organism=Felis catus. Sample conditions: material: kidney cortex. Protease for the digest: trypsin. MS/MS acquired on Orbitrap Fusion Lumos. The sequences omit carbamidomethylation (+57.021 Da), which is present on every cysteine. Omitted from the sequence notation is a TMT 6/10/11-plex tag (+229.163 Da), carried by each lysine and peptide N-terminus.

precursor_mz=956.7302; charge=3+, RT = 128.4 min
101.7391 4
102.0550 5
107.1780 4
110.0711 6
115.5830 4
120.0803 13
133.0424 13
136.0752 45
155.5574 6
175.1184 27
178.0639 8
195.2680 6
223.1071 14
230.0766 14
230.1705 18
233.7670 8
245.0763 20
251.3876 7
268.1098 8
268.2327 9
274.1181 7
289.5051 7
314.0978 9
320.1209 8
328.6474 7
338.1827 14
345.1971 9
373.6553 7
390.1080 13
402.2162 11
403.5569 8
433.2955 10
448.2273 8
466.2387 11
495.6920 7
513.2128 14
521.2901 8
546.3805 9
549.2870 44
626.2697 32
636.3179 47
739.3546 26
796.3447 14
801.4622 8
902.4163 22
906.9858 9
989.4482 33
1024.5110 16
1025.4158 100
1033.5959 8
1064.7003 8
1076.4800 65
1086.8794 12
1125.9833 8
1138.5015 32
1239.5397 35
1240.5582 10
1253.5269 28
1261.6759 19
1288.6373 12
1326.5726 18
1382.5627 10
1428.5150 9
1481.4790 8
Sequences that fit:
#1 DGFSCNDIDECSYSSYLCQYR [99%]
PTMs: only the fixed ones
Chemical formula: C117[13C]4H175N30[15N]O44S3
Calculated monoisotopic mass: 2867.1676 Da
Precursor mass error: +0.4 ppm
Share of listed intensity explained: 71%
Backbone bonds with an ion: 19 of 20
From protein: EGF-like domain-containing protein (EFEMP2, A0ABI7ZMI9)
Species: Felis catus
Observed mass: 2867.169 Da
Residues whose order the peaks leave open: N6-D7
Peak assignments: imm(E) (102.0550) | imm(F) (120.0803) | imm(C(cam)) (133.0424) | imm(Y) (136.0752) | y1+ (175.1184) | int. ND (230.0766) | cleaved tag (230.1705) | int. DE (245.0763) | y2+ (338.1827) | b1+ (345.1971) | int. CND (390.1080) | b2+ (402.2162) | y3-H2O+ (448.2273) | y3+ (466.2387) | a3+ (521.2901) | b3+ (549.2870) | y4+ (626.2697) | b4+ (636.3179) | y5+ (739.3546) | b5+ (796.3447) | y6+ (902.4163) | y7+ (989.4482) | b7+ (1025.4158) | y8+ (1076.4800) | b8+ (1138.5015) | y9+ (1239.5397) | b9+ (1253.5269) | y10+ (1326.5726) | b10+ (1382.5627)